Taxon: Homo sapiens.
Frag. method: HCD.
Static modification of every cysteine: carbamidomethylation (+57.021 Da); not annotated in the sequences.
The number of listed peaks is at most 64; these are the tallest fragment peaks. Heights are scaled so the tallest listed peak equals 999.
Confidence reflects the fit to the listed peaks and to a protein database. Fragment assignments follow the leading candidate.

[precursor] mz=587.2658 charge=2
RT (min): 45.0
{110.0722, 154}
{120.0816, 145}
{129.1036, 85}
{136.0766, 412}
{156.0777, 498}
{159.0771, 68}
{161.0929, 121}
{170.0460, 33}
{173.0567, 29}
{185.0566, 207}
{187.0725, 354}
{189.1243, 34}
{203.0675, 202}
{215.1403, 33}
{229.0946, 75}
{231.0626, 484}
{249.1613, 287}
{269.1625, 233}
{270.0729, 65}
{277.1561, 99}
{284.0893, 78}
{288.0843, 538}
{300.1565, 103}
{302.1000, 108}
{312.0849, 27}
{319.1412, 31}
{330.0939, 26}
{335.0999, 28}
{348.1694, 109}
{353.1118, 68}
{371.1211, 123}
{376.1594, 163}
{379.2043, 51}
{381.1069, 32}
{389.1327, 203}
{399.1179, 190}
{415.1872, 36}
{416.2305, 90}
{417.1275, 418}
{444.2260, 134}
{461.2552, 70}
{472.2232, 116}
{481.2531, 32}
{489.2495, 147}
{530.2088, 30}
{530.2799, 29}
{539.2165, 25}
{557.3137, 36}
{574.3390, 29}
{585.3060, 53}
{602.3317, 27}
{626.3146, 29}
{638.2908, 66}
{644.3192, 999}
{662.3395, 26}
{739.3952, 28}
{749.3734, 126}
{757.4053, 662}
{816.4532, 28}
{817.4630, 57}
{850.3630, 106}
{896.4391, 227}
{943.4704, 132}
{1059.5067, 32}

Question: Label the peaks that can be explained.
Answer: 156.0777 = y1; 269.1625 = y2; 416.2305 = y3; 530.2799 = y4; 644.3192 = y6; 757.4053 = y7; 379.2043 = y7 2+; 943.4704 = y9; 231.0626 = b2; 288.0843 = b3; 417.1275 = b4; 530.2088 = b5; 270.0729 = b3-H2O; 399.1179 = b4-H2O; 203.0675 = a2; 389.1327 = a4; 159.0771 = int(GE-CO); 173.0567 = int(DG); 187.0725 = int(GE); 229.0946 = int(GGN); 284.0893 = int(DGE-H2O); 300.1565 = int(GEL); 302.1000 = int(DGE); 319.1412 = int(GNF); 415.1872 = int(DGEL); 110.0722 = Imm-H; 120.0816 = Imm-F

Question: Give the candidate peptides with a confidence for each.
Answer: DDGELGGNFLH
Confidence: 0.99